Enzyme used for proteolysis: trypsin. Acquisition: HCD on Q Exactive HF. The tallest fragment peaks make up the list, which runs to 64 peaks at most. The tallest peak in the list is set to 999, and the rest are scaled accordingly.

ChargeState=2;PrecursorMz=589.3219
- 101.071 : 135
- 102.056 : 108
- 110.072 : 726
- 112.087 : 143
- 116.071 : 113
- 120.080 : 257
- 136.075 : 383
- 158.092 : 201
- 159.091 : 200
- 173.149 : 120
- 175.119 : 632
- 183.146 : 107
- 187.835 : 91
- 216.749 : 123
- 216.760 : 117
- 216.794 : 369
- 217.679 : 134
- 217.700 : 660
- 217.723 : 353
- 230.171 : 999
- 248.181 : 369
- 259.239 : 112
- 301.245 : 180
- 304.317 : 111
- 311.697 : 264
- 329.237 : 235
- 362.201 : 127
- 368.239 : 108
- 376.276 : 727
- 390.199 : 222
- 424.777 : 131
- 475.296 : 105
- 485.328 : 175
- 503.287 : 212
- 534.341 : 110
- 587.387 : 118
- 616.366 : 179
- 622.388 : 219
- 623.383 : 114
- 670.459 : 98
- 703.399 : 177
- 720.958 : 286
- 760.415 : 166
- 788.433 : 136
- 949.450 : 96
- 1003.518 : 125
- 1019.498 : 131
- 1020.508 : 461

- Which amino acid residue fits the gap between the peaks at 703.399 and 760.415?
  The gap is 57.016, which matches glycine (G), residue mass 57.021.

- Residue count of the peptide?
  Length: 8 residues.

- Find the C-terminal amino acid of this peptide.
  R, arginine.

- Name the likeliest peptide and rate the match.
  [TMT6plex]-C[Carbamidomethyl]IISGWGR
Posterior probability: 98%
Also possible: none

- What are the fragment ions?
  230.171 cleaved tag, 175.119 y1+, 390.199 b1+, 503.287 b2+, 158.092 y1-NH3+, 159.091 imm. W, 616.366 b3+, 703.399 b4+, 760.415 b5+, 112.087 imm. R-NH3, 788.433 y7+, 362.201 a1+, 1003.518 b7+, 475.296 a2+

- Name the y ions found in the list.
  y1 and y7.

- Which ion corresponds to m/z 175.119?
  m/z 175.119, ion y1+, the last residue (R), charge 1+.

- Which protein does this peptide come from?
  Complement factor I (Cfi, Q9WUW3), residues 488 to 495.